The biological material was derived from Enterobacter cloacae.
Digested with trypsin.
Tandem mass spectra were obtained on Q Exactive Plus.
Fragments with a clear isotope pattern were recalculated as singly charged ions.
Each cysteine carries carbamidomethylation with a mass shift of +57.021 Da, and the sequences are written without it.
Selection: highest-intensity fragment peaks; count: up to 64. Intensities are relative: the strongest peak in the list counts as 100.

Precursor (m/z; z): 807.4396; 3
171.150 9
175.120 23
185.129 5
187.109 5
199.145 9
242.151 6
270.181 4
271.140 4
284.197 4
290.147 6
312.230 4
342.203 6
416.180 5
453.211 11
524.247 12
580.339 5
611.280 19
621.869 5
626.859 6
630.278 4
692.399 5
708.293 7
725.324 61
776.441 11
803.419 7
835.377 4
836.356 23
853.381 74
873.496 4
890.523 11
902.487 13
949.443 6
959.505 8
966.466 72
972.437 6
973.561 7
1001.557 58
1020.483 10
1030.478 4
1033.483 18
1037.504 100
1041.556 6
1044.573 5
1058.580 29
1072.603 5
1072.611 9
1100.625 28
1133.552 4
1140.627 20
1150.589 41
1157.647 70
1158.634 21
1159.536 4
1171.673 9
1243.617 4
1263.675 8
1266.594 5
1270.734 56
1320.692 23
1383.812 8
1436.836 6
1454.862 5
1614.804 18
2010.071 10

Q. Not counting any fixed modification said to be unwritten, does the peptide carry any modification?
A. Negative.

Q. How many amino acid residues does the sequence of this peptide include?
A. It has 23 residues.

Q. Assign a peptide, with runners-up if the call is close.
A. VVLVHGNGPQVGLLALQNSAYDR 0.99

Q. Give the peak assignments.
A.
1037.50  y9
853.38  y7
966.47  y8
1157.65  b12
725.32  y6
1001.56  b10
1270.73  b13
1150.59  y10
1100.63  b11
1320.69  y12
836.36  y7-NH3
175.12  y1
1140.63  b12-NH3
611.28  y5
524.25  y4
453.21  y3
776.44  b8
1020.48  y9-NH3
199.15  b2
171.15  a2
1383.81  b14
1263.68  y11
973.56  a10
708.29  y6-NH3
1436.84  b15-H2O
949.44  y8-NH3
626.86  b13-H2O++
290.15  y2
242.15  internal LQ
185.13  internal LA
1454.86  b15
873.50  b9
312.23  b3
284.20  internal GLL
1133.55  y10-NH3
835.38  y7-H2O
270.18  internal VGL

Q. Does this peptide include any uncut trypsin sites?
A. The peptide contains none.

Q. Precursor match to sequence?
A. Expected m/z 807.4397; deviation -0.1 ppm.